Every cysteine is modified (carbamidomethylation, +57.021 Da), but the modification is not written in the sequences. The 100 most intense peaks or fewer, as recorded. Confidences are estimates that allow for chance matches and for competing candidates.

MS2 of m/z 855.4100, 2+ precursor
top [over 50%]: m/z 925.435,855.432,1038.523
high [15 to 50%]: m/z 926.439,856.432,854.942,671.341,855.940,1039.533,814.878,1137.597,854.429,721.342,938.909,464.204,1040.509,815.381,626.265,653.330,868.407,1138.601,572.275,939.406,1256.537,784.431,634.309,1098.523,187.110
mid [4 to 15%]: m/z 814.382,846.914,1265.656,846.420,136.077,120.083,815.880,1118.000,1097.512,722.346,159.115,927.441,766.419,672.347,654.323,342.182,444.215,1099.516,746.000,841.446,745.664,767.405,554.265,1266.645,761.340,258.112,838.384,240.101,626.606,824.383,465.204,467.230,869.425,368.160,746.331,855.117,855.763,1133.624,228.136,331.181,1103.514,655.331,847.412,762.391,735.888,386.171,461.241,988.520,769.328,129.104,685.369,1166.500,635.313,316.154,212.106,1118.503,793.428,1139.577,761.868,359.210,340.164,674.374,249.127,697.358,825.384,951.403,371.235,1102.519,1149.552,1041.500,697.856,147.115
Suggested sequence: SVEQQVIGFSGLSDDK with an M+1 precursor
Certainty: 0.90
Mods: none | Formula: C73H117N19O28 | Calculated monoisotopic mass: 1707.8315 Da | Intensity explained: 51% | Protein: BAG family molecular chaperone regulator 5 (BAG5, Q9UL15) | Order not shown by the fragments: S1-V2, G11-L12, S13-D15
Annotated peaks: immonium F (120.083), y1-H2O (129.104), y1 (147.115), a2 (159.115), b2 (187.110), int. QV (228.136), int. EQ-H2O (240.101), int. EQ (258.112), b3 (316.154), int. EQQ-H2O (368.160), int. EQQ (386.171), b4 (444.215), y4 (464.204), y4 M+1 (465.204), b5-H2O (554.265), b5 (572.275), y6 (634.309), y6 M+1 (635.313), b6-H2O (653.330), b6-NH3 (654.323), b6-NH3 M+1 (655.331), b6 (671.341), b6 M+1 (672.347), y13²⁺ (697.358), y13²⁺ M+1 (697.856), y7 (721.342), y7 M+1 (722.346), y14²⁺ (761.868), b7-H2O (766.419), b7-NH3 (767.405), b7 (784.431), b8 (841.446), precursor-NH3²⁺ (846.420), precursor-NH3²⁺ M+1 (846.914), precursor-NH3²⁺ M+2 (847.412), y8 (868.407), y9 (925.435), y9 M+1 (926.439), y9 M+2 (927.441), b9 (988.520), y10 (1038.523), y10 M+1 (1039.533), y11 (1137.597), y11 M+1 (1138.601), y12 (1265.656)

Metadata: Sample organism: Homo sapiens. Proteins were digested with trypsin. Method used for fragmentation: HCD.